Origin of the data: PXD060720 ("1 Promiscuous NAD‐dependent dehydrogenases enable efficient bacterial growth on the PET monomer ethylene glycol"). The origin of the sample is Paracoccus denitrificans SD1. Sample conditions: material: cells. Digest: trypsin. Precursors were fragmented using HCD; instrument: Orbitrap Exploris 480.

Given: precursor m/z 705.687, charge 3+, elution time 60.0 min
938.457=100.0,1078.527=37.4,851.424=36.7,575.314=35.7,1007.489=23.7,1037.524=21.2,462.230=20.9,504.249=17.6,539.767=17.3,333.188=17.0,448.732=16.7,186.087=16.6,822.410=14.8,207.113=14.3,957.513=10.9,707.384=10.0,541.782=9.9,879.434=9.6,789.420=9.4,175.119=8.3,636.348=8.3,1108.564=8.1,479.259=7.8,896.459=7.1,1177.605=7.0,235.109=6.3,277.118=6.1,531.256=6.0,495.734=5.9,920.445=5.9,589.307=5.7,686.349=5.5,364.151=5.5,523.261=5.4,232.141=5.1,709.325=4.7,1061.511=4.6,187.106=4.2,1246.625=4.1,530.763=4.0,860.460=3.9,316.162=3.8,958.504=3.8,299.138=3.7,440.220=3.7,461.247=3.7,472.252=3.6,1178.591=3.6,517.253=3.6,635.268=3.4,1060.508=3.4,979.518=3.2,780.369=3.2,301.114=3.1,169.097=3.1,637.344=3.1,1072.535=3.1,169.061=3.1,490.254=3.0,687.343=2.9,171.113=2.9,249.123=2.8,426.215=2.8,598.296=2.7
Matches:
1. ANISHLADGQAVSFEIETGR - 0.99
Calculated monoisotopic mass: 2114.0392 Da
Matched intensity: 81%
Protein: Cold-shock DNA-binding protein family (Pden_3653, A1B876)
Protein positions: 49-68
Stretches of unproven order: A1-N2, I3-H5, F14-E15
Fragment annotation:
b2-NH3: 169.061
int VS-H2O: 169.097
int AV: 171.113
y1: 175.119
b2: 186.087
int VS: 187.106
int SF-CO: 207.113
y2: 232.141
int SF: 235.109
int FE-CO: 249.123
int FE: 277.118
int DGQ: 301.114
y3-NH3: 316.162
y3: 333.188
int SFE: 364.151
y7++: 426.215
b9++: 440.220
y4: 462.230
b10-NH3++: 495.734
b10++: 504.249
b5: 523.261
b11-H2O++: 530.763
b11-NH3++: 531.256
b11++: 539.767
y5: 575.314
b12++: 589.307
b6: 636.348
y6-H2O: 686.349
b7: 707.384
b8: 822.410
y7: 851.424
b9: 879.434
y8-H2O: 920.445
y8: 938.457
b10: 1007.489
y9: 1037.524
b11-H2O: 1060.508
b11: 1078.527
y10: 1108.564
b12: 1177.605
b13-H2O: 1246.625